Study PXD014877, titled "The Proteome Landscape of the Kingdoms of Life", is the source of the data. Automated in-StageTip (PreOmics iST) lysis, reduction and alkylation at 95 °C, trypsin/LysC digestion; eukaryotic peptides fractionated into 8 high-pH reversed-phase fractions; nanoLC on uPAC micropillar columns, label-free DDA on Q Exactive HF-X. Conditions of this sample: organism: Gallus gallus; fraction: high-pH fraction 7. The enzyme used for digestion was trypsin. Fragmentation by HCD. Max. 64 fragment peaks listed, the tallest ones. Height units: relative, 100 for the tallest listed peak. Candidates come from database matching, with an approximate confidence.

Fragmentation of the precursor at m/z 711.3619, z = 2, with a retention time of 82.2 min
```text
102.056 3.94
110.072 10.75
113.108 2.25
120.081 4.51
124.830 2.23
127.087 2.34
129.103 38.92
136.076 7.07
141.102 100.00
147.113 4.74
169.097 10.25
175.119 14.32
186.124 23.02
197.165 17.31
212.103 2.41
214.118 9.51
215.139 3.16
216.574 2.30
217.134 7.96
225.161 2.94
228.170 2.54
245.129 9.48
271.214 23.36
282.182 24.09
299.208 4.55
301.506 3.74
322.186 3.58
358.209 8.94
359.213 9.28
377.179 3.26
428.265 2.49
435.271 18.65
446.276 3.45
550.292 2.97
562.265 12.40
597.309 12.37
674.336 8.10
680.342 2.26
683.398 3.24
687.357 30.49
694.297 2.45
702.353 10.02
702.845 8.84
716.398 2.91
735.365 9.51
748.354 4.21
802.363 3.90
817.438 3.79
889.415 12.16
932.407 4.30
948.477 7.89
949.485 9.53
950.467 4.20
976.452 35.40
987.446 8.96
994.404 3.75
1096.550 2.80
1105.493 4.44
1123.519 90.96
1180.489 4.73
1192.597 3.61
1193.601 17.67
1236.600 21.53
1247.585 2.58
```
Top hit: K[Carbamidomethyl]IFSSDHDIFR
Probability: 80%
Runners-up: [Carbamidomethyl]-KIFSSDHDIFR - 5%
Localization is not certain.
Observed mass: 1420.709 Da
Fragment ions under the best match:
175.119	y1+
322.186	y2+
435.271	y3+
550.292	y4+
687.357	y5+
889.415	y7+
976.452	y8+
1123.519	y9+
562.265	y9++
1236.600	y10+
299.208	b2+
446.276	b3+
735.365	b6+
987.446	b8+
1247.585	b10+
1105.493	y9-H2O+
282.182	b2-NH3+
428.265	b3-H2O+
271.214	a2+
702.353	p-H2O++
702.845	p-NH3++
110.072	imm. H
120.081	imm. F